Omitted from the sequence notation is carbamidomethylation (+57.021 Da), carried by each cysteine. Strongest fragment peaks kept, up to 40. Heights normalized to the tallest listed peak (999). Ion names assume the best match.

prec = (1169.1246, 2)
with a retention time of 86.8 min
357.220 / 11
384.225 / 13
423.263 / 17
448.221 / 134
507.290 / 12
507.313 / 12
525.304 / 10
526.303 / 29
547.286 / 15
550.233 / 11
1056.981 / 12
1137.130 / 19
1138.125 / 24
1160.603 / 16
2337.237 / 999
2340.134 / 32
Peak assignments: y4 = 448.221, y5 +V = 547.286, b6 = 525.304, y4-64 = 384.225, b6-18 = 507.290, precursor-64(2+) = 1137.130, precursor-17(2+) = 1160.603, precursor = 2337.237
Hits: {"GPTVGLPGISVQGLEGSLQVPGM[Oxidation]K": 0.60, "something else": 0.40}

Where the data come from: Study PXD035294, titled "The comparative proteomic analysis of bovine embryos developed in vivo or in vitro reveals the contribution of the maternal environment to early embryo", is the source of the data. In terms of species, the sample is from Bos taurus. Sample conditions: material: pool of 4 embryos; time: blastocyst. Digestion enzyme: trypsin. Acquired on timsTOF.